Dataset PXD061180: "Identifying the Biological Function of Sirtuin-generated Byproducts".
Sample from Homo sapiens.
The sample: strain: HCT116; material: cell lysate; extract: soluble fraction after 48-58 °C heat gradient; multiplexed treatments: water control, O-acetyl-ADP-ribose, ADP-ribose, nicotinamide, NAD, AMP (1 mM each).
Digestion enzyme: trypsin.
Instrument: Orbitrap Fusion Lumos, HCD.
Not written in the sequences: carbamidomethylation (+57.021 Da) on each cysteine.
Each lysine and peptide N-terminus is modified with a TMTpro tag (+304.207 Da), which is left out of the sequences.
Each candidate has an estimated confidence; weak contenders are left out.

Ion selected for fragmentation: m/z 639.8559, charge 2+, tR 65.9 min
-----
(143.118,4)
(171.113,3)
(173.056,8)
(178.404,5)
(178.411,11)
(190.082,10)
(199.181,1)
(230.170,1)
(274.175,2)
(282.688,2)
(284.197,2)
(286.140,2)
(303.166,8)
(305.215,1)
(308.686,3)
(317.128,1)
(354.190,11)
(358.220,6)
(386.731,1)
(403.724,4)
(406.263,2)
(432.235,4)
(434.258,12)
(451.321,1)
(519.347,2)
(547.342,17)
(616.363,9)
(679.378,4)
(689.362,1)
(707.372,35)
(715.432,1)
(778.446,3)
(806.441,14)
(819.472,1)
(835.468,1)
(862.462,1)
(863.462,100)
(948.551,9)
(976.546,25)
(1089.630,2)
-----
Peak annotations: 190.082 y2 | 303.166 y3 | 434.258 b1 | 547.342 b2 | 707.372 b3 | 806.441 b4 | 863.462 b5 | 976.546 b6 | 1089.630 b7 | 173.056 y2-NH3 | 286.140 y3-NH3 | 689.362 b3-H2O | 406.263 a1 | 519.347 a2 | 679.378 a3 | 778.446 a4 | 835.468 a5 | 948.551 a6 | 143.118 internal GI-CO | 171.113 internal GI | 284.197 internal GIL | 317.128 internal CVG | 305.215 tag ion
Top candidate: EICVGILGN
ID confidence: near certain, 99%
Monoisotopic mass: 1277.6974 Da | Precursor mass error: -0.1 ppm | Bonds covered: 7 of 8 | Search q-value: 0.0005 | Cleavage: one end was not made by the enzyme